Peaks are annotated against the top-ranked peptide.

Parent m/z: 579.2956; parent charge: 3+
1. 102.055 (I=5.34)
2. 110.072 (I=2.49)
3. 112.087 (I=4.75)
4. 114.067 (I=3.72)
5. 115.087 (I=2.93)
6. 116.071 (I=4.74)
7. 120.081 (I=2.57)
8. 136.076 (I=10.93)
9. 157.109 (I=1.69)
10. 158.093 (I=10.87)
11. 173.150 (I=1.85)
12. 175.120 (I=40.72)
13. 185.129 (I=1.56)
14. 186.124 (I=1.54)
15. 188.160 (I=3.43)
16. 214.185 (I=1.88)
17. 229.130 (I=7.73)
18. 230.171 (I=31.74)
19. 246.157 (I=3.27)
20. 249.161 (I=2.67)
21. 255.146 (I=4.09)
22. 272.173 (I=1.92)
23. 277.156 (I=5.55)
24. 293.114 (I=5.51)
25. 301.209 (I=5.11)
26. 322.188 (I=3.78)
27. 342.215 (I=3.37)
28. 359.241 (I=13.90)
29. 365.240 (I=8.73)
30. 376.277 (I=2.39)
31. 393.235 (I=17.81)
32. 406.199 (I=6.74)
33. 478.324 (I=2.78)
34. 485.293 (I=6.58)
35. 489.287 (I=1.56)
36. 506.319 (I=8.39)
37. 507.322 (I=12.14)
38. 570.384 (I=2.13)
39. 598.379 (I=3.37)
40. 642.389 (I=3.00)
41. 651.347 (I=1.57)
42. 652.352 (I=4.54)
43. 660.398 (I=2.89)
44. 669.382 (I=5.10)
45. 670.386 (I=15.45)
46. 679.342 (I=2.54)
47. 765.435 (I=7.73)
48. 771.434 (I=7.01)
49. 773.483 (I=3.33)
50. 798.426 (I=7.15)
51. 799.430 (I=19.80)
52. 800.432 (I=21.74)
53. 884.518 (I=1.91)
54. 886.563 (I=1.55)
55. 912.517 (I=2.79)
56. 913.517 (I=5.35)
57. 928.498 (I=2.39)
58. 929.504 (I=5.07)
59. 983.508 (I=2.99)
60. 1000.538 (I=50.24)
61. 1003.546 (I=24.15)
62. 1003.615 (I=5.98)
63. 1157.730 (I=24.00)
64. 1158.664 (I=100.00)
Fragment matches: immonium E = 102.055, immonium R-NH3 = 112.087, immonium F = 120.081, y1-H2O = 157.109, y1-NH3 = 158.093, y1 = 175.120, intact tag = 230.171, b1 = 301.209, y2 = 322.188, b3 = 485.293, a4 = 570.384, b4 = 598.379, y5 = 679.342, b7 = 928.498
Peptide: (tmt)-APSLTNDEVEEFR
Estimated probability: 90%
Could also be: none
PTMs: a TMT 6/10/11-plex tag on the N-terminus | Precursor mass error: +1.3 ppm | Explained intensity: 21% | Organism: Homo sapiens | Observed mass: 1734.865 Da | Residues the ladder does not order: P2-S3, T5-D7, V9-E11

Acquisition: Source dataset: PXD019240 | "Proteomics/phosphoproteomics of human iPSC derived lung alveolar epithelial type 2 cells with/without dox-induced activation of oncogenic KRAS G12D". Sample: Homo sapiens. The sample: strain: iPSC line with NKX2-1 GFP and SFTPC tdTomato reporters; material: iPSC-derived alveolar epithelial type 2 cells; genotype: doxycycline-inducible KRAS G12D in AAVS1; extract: whole proteome; tmt mix: doxycycline vs vehicle. Protein cleavage by trypsin. Spectra were acquired on Q Exactive HF-X. The software merged each recognised isotope cluster into one peak at charge 1.